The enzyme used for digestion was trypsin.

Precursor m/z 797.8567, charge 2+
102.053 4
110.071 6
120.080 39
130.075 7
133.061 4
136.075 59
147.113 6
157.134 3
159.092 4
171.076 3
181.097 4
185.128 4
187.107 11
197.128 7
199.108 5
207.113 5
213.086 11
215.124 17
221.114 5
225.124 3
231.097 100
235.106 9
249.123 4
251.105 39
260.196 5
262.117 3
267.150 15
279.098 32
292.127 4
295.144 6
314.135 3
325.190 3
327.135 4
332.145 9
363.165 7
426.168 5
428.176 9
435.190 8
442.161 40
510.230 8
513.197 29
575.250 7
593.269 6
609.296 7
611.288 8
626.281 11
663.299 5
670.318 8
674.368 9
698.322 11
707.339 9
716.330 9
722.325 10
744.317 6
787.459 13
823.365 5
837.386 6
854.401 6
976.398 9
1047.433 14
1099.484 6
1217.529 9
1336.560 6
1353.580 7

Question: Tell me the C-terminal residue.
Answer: Residue: proline (P).

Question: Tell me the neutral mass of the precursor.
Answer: M = (m/z − 1.00728) × 2 = 1593.699 Da.

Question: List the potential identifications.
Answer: DYYALQTFFNTDP
How sure: very high

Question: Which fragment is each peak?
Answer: y2 = 231.097; y3 = 332.145; b2 = 279.098; b3 = 442.161; b4 = 513.197; b5 = 626.281; y2-H2O = 213.086; y3-H2O = 314.135; y4-H2O = 428.176; y5-H2O = 575.250; y7-H2O = 823.365; a2 = 251.105; int. AL-CO = 157.134; int. AL = 185.128; int. YA-CO = 207.113; int. YA = 235.106; int. TF = 249.123; int. FN = 262.117; int. FF-CO = 267.150; int. FF = 295.144; int. YY = 327.135; int. FNT = 363.165; imm(F) = 120.080; imm(Y) = 136.075